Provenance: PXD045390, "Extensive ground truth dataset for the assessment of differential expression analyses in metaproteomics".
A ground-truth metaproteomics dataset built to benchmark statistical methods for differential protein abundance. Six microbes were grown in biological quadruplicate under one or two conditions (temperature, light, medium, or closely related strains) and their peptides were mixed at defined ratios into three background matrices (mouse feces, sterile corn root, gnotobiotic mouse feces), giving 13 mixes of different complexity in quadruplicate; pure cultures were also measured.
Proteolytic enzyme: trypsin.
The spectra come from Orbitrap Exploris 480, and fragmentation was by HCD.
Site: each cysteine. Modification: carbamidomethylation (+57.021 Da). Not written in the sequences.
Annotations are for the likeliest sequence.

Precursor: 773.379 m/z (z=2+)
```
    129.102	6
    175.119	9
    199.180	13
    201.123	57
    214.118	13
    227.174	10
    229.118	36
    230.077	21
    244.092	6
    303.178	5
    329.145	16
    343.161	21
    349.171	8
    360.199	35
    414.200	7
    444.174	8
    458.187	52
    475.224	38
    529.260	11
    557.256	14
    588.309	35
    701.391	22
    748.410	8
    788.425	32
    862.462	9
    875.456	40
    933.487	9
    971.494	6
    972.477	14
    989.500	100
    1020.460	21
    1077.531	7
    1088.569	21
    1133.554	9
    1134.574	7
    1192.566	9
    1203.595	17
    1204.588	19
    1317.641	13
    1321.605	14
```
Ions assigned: y2 303.178, y3 360.199, y4 475.224, y5 588.309, y6 701.391, y7 788.425, y8 875.456, y9 989.500, y10 1088.569, y11 1203.595, y12 1317.641, b2 229.118, b3 343.161, b4 458.187, b5 557.256, y9-H2O 971.494, y9-NH3 972.477, a2 201.123, a5 529.260, internal II-CO 199.180, internal II 227.174, internal ND 230.077, internal NDV 329.145
Possible peptides:
- DINDVNSSIIDGRQ: high, 99%
Formula: C62H104N20O26
Calculated mass: 1544.7431 Da
Matched intensity: 79%
Cleavages seen: 11 of 13
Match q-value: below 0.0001
Neutral mass: 1544.743 Da
Looks chimeric with: VNEAINEEWISDK (2+), giving b2 214.118, y3 349.171, b4 414.200, y8 1020.460, y10 1204.588